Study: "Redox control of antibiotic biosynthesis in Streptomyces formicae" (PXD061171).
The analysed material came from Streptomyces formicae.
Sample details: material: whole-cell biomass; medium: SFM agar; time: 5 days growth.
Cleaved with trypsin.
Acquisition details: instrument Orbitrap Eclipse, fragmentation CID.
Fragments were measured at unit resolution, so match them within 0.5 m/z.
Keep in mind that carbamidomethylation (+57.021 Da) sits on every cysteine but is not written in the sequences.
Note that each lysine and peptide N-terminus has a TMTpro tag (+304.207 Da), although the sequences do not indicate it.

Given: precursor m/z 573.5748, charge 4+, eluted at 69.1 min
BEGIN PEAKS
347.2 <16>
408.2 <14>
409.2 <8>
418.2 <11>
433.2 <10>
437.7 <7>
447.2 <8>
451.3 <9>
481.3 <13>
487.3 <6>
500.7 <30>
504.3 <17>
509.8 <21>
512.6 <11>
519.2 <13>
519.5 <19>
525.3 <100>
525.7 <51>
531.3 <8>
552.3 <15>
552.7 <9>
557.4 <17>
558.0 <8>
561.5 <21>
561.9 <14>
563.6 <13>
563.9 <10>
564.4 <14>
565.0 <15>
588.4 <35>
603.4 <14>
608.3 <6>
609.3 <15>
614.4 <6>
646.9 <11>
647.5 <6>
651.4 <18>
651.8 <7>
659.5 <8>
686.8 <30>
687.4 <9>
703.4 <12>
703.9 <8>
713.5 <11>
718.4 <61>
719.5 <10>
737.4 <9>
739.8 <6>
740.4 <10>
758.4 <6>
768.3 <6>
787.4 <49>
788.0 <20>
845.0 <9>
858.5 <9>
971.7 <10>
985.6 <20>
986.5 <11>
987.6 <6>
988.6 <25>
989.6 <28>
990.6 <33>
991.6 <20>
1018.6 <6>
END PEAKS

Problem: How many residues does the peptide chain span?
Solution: 16 residues.

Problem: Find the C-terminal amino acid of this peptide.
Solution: Lysine, symbol K.

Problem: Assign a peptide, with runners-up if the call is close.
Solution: AAGVDPALVHHYFGTK
Estimated confidence: firm, 99%
Lower-ranked matches: nothing close

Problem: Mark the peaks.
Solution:
451.3 y1
552.3 y2
609.3 y3
646.9 y8^2+
703.4 y9^2+
787.4 y11^2+
525.3 y11^3+
845.0 y12^2+
447.2 b2
504.3 b3
603.4 b4
718.4 b5
500.7 b8^2+
686.8 b11^2+
768.3 b12^2+
614.4 b15^3+
719.5 b5 iso1

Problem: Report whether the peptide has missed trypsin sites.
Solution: Missed sites: 0.

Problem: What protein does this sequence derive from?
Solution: TetR family transcriptional regulator (J4032_02815, A0ABY3WDE6), residues 52 to 67 (shared; other genes: 1).